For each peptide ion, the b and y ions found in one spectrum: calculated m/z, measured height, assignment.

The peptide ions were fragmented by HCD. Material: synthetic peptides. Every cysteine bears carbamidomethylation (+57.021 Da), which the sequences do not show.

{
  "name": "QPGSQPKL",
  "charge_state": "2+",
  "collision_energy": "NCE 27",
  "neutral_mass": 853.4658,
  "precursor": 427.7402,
  "peakList": [[357.250, 100, "y3"], [629.362, 77, "y6"], [362.193, 34, "b7++"], [260.197, 17, "y2"], [363.711, 16, "y7++"], [132.102, 14, "y1"], [485.308, 10, "y4"], [370.172, 9, "b4"], [572.340, 7, "y5"], [726.414, 5, "y7"], [723.378, 3, "b7"], [315.184, 2, "y6++"]]
}

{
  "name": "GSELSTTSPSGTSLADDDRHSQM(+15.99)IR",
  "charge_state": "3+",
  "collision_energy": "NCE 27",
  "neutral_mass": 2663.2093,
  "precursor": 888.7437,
  "peakList": [[951.442, 100, "y17++"], [994.958, 67, "y18++"], [1139.522, 55, "y21++"], [1045.482, 44, "y19++"], [1096.006, 38, "y20++"], [274.103, 30, "b3"], [387.187, 11, "b4"], [474.219, 8, "b5"], [1196.064, 6, "y22++"], [145.061, 5, "b2"], [902.916, 4, "y16++"], [859.400, 4, "y15++"], [1058.516, 4, "y8"], [529.762, 3, "y8++"], [763.347, 2, "b8"], [780.365, 2, "y13++"], [587.275, 2, "y9++"], [575.267, 2, "b6"], [676.315, 2, "b7"], [860.400, 2, "b9"], [472.248, 2, "y7++"], [175.119, 1, "y1"]]
}

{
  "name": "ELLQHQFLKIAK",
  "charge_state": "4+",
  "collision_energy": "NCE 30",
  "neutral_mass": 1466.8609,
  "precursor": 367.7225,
  "peakList": [[492.803, 100, "y8++"], [218.150, 97, "y2"], [147.113, 94, "y1"], [331.234, 63, "y3"], [459.329, 43, "y4"], [409.252, 36, "y10+++"], [847.540, 28, "y7"], [719.481, 25, "y6"], [613.374, 19, "y10++"], [572.413, 19, "y5"], [424.274, 7, "y7++"]]
}

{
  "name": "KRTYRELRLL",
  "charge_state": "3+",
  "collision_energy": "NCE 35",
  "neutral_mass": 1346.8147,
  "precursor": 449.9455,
  "peakList": [[532.317, 100, "y8++"], [132.102, 83, "y1"], [353.211, 75, "b5++"], [514.371, 66, "y4"], [417.733, 52, "b6++"], [401.287, 50, "y3"], [643.414, 48, "y5"], [474.275, 29, "b7++"], [245.186, 24, "y2"], [481.793, 23, "y7++"], [285.203, 14, "b2"], [549.314, 13, "b4"], [400.261, 11, "y6++"], [552.325, 9, "b8++"], [610.367, 5, "y9++"], [947.542, 2, "b7"], [275.161, 2, "b4++"]]
}

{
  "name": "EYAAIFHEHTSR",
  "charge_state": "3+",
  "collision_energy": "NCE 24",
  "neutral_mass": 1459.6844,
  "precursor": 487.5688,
  "peakList": [[457.217, 100, "y7++"], [513.759, 75, "y8++"], [584.797, 71, "y10++"], [549.278, 63, "y9++"], [383.683, 33, "y6++"], [629.300, 8, "y5"], [500.258, 7, "y4"], [293.113, 7, "b2"], [363.199, 5, "y3"], [766.359, 5, "y6"], [666.328, 3, "y11++"], [913.427, 2, "y7"], [364.150, 2, "b3"], [262.151, 2, "y2"], [175.119, 1, "y1"], [315.154, 1, "y5++"], [250.632, 1, "y4++"], [435.187, 1, "b4"], [1026.512, 1, "y8"], [548.271, 1, "b5"], [643.794, 1, "b11++"], [481.224, 1, "b8++"], [832.399, 1, "b7"]]
}

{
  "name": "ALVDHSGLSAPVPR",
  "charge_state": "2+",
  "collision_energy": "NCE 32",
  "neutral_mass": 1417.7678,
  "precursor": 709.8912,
  "peakList": [[883.500, 100, "y9"], [796.468, 67, "y8"], [510.783, 43, "y10++"], [1135.585, 38, "y11"], [185.128, 35, "b2"], [626.362, 35, "y6"], [1020.559, 32, "y10"], [617.831, 29, "y12++"], [568.296, 27, "y11++"], [468.293, 23, "y4"], [272.172, 20, "y2"], [536.283, 19, "b5"], [623.315, 16, "b6"], [539.330, 15, "y5"], [674.373, 12, "y13++"], [739.446, 11, "y7"], [1234.654, 11, "y12"], [175.119, 9, "y1"], [793.420, 8, "b8"], [680.336, 7, "b7"], [1147.611, 6, "b12"], [951.489, 5, "b10"], [284.197, 5, "b3"], [880.452, 4, "b9"], [399.224, 3, "b4"], [371.240, 2, "y3"], [622.835, 2, "b13++"], [1048.542, 1, "b11"], [1244.663, 1, "b13"]]
}

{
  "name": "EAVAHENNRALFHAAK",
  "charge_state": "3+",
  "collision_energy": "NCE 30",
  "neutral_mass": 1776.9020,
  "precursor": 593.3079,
  "peakList": [[739.884, 100, "y13++"], [704.366, 80, "y12++"], [201.087, 50, "b2"], [147.113, 33, "y1"], [789.418, 33, "y14++"], [635.836, 28, "y11++"], [218.150, 26, "y2"], [289.187, 24, "y3"], [745.368, 24, "b13++"], [571.315, 22, "y10++"], [780.887, 22, "b14++"], [300.155, 21, "b3"], [816.406, 19, "b15++"], [676.839, 11, "b12++"], [426.246, 5, "y4"]]
}

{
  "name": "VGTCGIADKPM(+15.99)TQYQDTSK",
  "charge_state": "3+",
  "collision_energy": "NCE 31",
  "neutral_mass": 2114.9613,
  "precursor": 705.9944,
  "peakList": [[849.904, 100, "y15++"], [764.851, 83, "y13++"], [929.919, 34, "y16++"], [821.393, 25, "y14++"], [1008.954, 23, "y18++"], [1214.536, 23, "y10"], [729.332, 20, "y12++"], [258.145, 17, "b3"], [157.097, 16, "b2"], [335.193, 16, "y3"], [671.819, 16, "y11++"], [607.772, 15, "y10++"], [741.341, 9, "y6"], [980.443, 9, "y17++"], [234.145, 8, "y2"], [970.448, 8, "y8"], [147.113, 8, "y1"], [688.321, 7, "b13++"], [450.219, 7, "y4"], [578.278, 6, "y5"], [869.400, 6, "y7"], [418.175, 5, "b4"], [588.281, 3, "b6"], [475.197, 3, "b5"], [624.292, 2, "b12++"]]
}

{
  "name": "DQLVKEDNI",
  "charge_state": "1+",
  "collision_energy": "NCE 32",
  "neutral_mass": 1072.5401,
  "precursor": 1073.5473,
  "peakList": [[244.093, 100, "b2"], [357.177, 85, "b3"], [618.309, 32, "y5"], [456.245, 14, "b4"], [713.383, 9, "b6"], [717.378, 7, "y6"], [828.410, 5, "b7"], [830.462, 2, "y7"]]
}

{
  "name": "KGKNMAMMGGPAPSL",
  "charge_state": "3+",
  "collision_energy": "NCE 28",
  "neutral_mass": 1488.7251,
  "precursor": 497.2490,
  "peakList": [[587.780, 100, "b12++"], [316.187, 92, "y3"], [132.102, 40, "y1"], [503.735, 25, "b10++"], [219.134, 23, "y2"], [679.823, 18, "b14++"], [552.262, 14, "b11++"], [1006.463, 11, "b10"], [761.380, 8, "b7"], [636.307, 7, "b13++"], [630.339, 6, "b6"], [381.193, 3, "b7++"], [892.420, 3, "b8"], [1174.553, 3, "b12"], [186.124, 2, "b2"], [559.302, 2, "b5"], [446.714, 2, "b8++"]]
}

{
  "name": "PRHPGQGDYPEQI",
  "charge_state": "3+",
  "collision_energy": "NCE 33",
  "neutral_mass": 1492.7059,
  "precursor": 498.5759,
  "peakList": [[504.736, 100, "b9++"], [423.204, 89, "b8++"], [617.784, 31, "b11++"], [845.401, 27, "b8"], [132.102, 21, "y1"], [1008.465, 19, "b9"], [391.220, 18, "b3"], [553.262, 12, "b10++"], [254.161, 8, "b2"], [681.813, 8, "b12++"], [260.160, 5, "y2"], [337.180, 4, "b6++"], [673.353, 4, "b6"], [365.691, 3, "b7++"], [1234.560, 2, "b11"]]
}

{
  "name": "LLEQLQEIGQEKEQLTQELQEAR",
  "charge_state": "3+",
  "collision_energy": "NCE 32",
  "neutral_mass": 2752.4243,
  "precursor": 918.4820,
  "peakList": [[227.175, 100, "b2"], [974.490, 97, "y8"], [893.950, 61, "y15++"], [484.277, 57, "b4"], [616.341, 55, "y5"], [873.442, 50, "y7"], [1087.574, 49, "y9"], [1344.675, 48, "y11"], [745.384, 48, "y6"], [1135.585, 45, "y19++"], [503.257, 44, "y4"], [1215.633, 41, "y10"], [950.492, 41, "y16++"], [246.156, 38, "y2"], [175.119, 35, "y1"], [1015.013, 35, "y17++"], [356.218, 34, "b3"], [1079.043, 33, "y18++"], [1264.135, 29, "y21++"], [375.199, 28, "y3"], [1199.614, 25, "y20++"], [597.361, 25, "b5"], [736.889, 24, "y12++"], [1472.770, 17, "y12"], [854.462, 15, "b7"], [1601.813, 13, "y13"], [801.410, 12, "y13++"], [1786.893, 11, "y15"], [725.419, 8, "b6"], [865.439, 6, "y14++"], [967.546, 5, "b8"], [1320.677, 4, "y22++"], [373.196, 4, "y6++"], [1538.806, 4, "b13"], [1899.977, 3, "y16"]]
}

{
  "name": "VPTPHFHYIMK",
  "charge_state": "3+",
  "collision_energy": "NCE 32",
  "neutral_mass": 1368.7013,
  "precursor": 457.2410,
  "peakList": [[536.773, 100, "y8++"], [147.113, 75, "y1"], [488.247, 67, "y7++"], [838.428, 39, "y6"], [278.153, 36, "y2"], [691.360, 23, "y5"], [1072.540, 20, "y8"], [554.301, 18, "y4"], [975.487, 16, "y7"], [197.128, 15, "b2"], [587.297, 10, "y9++"], [391.237, 10, "y3"], [635.824, 6, "y10++"], [419.718, 4, "y6++"], [346.183, 3, "y5++"]]
}